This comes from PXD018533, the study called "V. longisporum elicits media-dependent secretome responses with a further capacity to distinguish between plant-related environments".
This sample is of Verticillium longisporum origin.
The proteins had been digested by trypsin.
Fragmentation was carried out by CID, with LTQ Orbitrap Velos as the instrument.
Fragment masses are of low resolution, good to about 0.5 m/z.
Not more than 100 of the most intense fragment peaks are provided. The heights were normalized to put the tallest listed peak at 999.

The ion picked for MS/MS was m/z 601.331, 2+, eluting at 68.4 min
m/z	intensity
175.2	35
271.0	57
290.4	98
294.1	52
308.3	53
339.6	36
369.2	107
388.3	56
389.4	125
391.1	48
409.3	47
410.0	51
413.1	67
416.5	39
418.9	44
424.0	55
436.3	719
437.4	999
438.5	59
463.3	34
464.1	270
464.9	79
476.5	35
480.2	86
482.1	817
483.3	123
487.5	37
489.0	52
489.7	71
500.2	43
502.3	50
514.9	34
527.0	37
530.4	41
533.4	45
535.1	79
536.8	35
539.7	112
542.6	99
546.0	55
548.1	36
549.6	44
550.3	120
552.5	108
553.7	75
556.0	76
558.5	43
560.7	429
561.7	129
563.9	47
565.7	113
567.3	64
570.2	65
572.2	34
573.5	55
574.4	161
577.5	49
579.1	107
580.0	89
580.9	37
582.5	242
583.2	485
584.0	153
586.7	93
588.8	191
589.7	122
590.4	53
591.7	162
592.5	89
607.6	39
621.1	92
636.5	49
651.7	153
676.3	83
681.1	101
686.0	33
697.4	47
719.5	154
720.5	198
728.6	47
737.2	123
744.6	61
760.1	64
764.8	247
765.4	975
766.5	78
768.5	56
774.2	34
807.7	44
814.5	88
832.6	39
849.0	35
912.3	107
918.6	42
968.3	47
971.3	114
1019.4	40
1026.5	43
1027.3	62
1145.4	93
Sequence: N[+0.9840]SSFIGLPPIR 0.90
Modifications: deamidation on N1
Molecular formula: C55H88N14O16
Calculated monoisotopic mass: 1200.6503 Da
Backbone bonds with an ion: 4 of 10
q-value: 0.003
Assigned peaks: 290.4 b3+, 409.3 a4+, 437.4 b4+, 438.5 b4+ M+1, 482.1 y4+, 483.3 y4+ M+1, 550.3 b5+, 590.4 b6-NH3+, 720.5 b7+, 765.4 y7+, 766.5 y7+ M+1